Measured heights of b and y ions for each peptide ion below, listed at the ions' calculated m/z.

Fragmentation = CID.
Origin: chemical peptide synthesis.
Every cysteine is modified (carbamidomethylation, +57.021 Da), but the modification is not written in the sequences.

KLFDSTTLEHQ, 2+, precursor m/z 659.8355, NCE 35
242.186 7 b2
284.135 11 y2
296.160 1 b5^2
314.158 1 y5^2
364.682 1 y6^2
389.255 3 b3
397.208 1 b7^2
408.198 1 y7^2
413.178 6 y3
504.282 23 b4
518.271 1 b9^2
526.262 5 y4
586.801 100 b10^2
591.314 3 b5
595.788 29 y10^2
627.310 71 y5
692.361 5 b6
728.357 11 y6
793.409 4 b7
815.389 32 y7
906.493 11 b8
930.416 17 y8
1035.536 29 b9
1077.485 37 y9
1172.595 46 b10
1190.569 32 y10

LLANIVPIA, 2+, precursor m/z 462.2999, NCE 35
203.139 1 y2
227.175 1 b2
298.213 1 b3
300.192 99 y3
399.260 64 y4
412.255 3 b4
512.344 2 y5
525.340 65 b5
624.408 100 b6
626.387 2 y6
697.424 3 y7
721.461 10 b7
834.545 18 b8

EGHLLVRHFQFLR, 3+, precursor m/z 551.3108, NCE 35
175.119 6 y1
187.071 1 b2
219.111 3 b4^2
282.169 1 y4^2
288.203 5 y2
324.130 12 b3
325.187 3 b6^2
355.703 3 y5^2
403.238 10 b7^2
424.232 2 y6^2
435.271 6 y3
437.214 9 b4
471.767 9 b8^2
502.283 27 y7^2
551.817 3 y8^2
563.330 10 y4
608.359 100 y9^2
609.331 28 b10^2
649.367 3 b6
664.901 92 y10^2
682.865 5 b11^2
710.398 9 y5
733.431 10 y11^2
739.407 7 b12^2
805.468 9 b7
847.457 8 y6
942.527 2 b8
1089.595 1 b9
1102.627 1 y8
1215.711 1 y9

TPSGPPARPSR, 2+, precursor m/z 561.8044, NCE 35
175.119 13 y1
199.108 10 b2
262.151 2 y2
286.140 4 b3
342.201 7 y6^2
343.161 11 b4
359.204 60 y3
382.706 41 b8^2
390.727 40 y7^2
419.238 57 y8^2
431.233 1 b9^2
440.214 3 b5
462.754 100 y9^2
511.281 57 y10^2
515.305 5 y4
537.267 1 b6
586.342 3 y5
608.304 2 b7
683.395 8 y6
764.405 54 b8
780.448 15 y7
837.469 8 y8
861.458 1 b9
924.501 9 y9
948.490 25 b10

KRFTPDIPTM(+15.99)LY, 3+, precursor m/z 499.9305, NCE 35
182.081 10 y1
216.640 1 b3^2
267.163 1 b4^2
285.203 1 b2
295.165 5 y2
373.203 1 b6^2
429.745 2 b7^2
432.272 1 b3
442.201 1 y3
478.272 2 b8^2
528.795 1 b9^2
533.319 1 b4
543.248 1 y4
602.313 21 b10^2
630.372 1 b5
640.301 1 y5
658.855 100 b11^2
685.345 1 y11^2
745.399 1 b6
753.385 1 y6
858.483 1 b7
868.412 1 y7
965.465 1 y8
1056.584 1 b9
1213.581 1 y10